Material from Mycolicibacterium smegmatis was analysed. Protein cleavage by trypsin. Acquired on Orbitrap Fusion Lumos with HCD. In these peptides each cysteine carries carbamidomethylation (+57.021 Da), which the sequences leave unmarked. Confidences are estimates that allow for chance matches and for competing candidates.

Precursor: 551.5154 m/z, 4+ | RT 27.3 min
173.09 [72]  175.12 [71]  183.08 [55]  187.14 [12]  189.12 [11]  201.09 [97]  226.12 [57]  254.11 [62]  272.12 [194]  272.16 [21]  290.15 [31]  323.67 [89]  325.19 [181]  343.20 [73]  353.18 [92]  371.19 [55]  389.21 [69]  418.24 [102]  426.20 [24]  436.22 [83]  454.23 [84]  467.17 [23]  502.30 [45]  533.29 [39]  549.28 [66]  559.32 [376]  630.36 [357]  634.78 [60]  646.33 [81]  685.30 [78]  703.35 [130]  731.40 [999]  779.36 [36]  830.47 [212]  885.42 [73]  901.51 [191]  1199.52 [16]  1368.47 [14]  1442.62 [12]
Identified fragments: 175.12 (y1), 418.24 (y4), 549.28 (y5), 646.33 (y6), 323.67 (y6 2+), 703.35 (y7), 885.42 (b7), 1199.52 (b10), 779.36 (b14 2+), 634.78 (b11-H2O 2+), 685.30 (b12-H2O 2+)
Ranked matches:
  YEHRADLPCGSTIGPMTAAR, 90%
PTMs: only the fixed ones; Theoretical neutral mass: 2202.0310 Da; Bond coverage: 7 of 19; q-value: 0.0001; Source protein: Probable M18 family aminopeptidase 2 (apeB, I7FLC6); Location: 361-380; Species: Mycolicibacterium smegmatis; Order not shown by the fragments: Y1-L7, P8-G10, S11-I13, T17-A19
Probably mixed in: EAAVTAGLVDR/2 at m/z 551.30, with 201.09 (b2), 272.12 (b3), 290.15 (y2), 371.19 (b4), 389.21 (y3), 502.30 (y4), 559.32 (y5), 630.36 (y6), 731.40 (y7), 830.47 (y8), 901.51 (y9)